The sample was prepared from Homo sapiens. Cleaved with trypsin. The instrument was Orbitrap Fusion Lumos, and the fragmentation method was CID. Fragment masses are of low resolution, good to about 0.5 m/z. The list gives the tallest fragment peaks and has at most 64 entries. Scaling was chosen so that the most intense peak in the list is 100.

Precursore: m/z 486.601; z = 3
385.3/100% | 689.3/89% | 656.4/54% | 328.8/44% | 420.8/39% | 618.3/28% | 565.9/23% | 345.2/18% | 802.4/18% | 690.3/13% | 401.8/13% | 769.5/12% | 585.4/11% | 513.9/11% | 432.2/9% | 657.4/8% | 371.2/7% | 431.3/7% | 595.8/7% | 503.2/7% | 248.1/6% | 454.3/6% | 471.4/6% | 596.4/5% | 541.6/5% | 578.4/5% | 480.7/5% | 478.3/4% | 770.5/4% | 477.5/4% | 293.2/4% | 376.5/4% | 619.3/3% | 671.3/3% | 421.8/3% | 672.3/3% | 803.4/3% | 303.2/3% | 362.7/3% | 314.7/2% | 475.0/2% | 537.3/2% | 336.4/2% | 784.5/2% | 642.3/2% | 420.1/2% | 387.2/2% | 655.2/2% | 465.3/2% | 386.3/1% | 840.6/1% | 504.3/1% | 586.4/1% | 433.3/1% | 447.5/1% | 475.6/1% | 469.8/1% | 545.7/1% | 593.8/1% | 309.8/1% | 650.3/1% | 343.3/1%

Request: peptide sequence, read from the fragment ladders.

The neutral mass of the precursor (m/z 486.601, 3+) is 1456.781 Da.

Beginning at water plus a proton (19.018), read the y ions from the C-terminus:
y2 303.2: +284.2 = perhaps F + H, or H + M(+15.99), or Q + R (order unknown)
y3 432.2: +129.0 = E
y4 503.2: +71.0 = A
y5 618.3: +115.1 = D
y6 689.3: +71.0 = A
y7 802.4: +113.1 = L/I
Final y -> MH+: 655.4 = a stretch that the mass alone does not identify

The b series goes from the N-terminus, and its starting value is a proton (1.007):
b2 471.4: +470.4 = perhaps L/I + Q, after taking off the terminal +229.16 (order unknown)
b3 585.4: +114.0 = N
b4 656.4: +71.0 = A
b5 769.5: +113.1 = L/I
b6 840.6: +71.1 = A

That gives (470.4 Da)NALADAE(284.2 Da); these steps do not settle the rest. L stands for leucine or isoleucine, which have the same mass.

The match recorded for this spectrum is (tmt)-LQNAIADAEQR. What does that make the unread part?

(tmt)-LQ accounts for the 470.4 gap (calc. 470.306).
QR accounts for the 284.2 gap (calc. 284.160).
The peptide's calculated mass is 1456.784 Da.

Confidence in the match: very strong, 99%
Marked peaks: 303.2 [y2], 328.8 [b4^2], 345.2 [y6^2], 385.3 [b5^2], 401.8 [y7^2], 420.8 [b6^2], 432.2 [y3], 433.3 [y3 iso1], 454.3 [b2-NH3], 471.4 [b2], 478.3 [b7^2], 503.2 [y4], 504.3 [y4 iso1], 513.9 [b8^2], 578.4 [b9^2], 585.4 [b3], 586.4 [b3 iso1], 618.3 [y5], 619.3 [y5 iso1], 656.4 [b4], 657.4 [b4 iso1], 671.3 [y6-H2O], 689.3 [y6], 690.3 [y6 iso1], 769.5 [b5], 770.5 [b5 iso1], 802.4 [y7], 803.4 [y7 iso1], 840.6 [b6]